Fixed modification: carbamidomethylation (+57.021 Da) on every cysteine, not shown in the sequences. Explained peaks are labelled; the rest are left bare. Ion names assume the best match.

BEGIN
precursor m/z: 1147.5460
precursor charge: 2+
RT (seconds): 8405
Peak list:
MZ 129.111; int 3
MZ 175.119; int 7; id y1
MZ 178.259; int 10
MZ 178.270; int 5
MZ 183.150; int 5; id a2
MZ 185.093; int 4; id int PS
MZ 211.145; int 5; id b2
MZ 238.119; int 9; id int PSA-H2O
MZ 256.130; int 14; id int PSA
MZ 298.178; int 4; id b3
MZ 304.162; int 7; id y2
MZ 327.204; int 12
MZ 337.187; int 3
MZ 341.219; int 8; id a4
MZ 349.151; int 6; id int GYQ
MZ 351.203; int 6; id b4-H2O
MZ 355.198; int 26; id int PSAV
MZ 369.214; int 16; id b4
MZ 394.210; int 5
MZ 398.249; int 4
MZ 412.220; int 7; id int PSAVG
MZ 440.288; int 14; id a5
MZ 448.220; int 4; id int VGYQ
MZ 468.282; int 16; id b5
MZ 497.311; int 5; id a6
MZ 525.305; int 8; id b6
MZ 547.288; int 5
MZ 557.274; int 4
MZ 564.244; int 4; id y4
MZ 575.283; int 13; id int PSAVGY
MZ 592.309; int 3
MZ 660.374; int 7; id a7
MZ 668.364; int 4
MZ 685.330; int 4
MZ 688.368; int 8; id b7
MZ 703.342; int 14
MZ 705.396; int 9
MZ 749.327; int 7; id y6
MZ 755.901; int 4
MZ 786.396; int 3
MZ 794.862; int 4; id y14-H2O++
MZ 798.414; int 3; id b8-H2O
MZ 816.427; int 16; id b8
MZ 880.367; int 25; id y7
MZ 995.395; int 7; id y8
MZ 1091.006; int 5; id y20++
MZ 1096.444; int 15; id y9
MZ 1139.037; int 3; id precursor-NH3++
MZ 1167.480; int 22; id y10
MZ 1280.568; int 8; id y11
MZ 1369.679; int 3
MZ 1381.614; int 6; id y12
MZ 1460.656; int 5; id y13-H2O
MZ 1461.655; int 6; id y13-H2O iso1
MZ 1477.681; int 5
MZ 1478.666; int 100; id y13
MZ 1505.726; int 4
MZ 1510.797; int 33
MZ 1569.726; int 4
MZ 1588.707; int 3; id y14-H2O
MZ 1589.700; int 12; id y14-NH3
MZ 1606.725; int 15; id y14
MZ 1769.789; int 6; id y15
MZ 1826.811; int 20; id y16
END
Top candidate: IPSAVGYQPTLATDMGQMQ[+0.9840]ER
Confidence: 90%
Chemical formula: C97H156N26O34S2
Error: +2.4 ppm
Share of listed intensity explained: 77%
Backbone bonds with an ion: 18 of 20
Measured neutral mass: 2293.077 Da
Order not shown by the fragments: G16-Q17, M18-Q19

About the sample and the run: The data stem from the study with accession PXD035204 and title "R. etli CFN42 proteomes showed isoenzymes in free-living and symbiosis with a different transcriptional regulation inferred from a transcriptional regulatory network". The biological material was derived from Rhizobium etli CFN 42. Recorded for this sample: strain: CFN42; material: free-living cells; setting: free-living culture; time: 6 h growth; medium: minimal medium with ammonium chloride and succinate. Proteins were subjected to digestion with trypsin. Instrument: LTQ; fragmentation: HCD.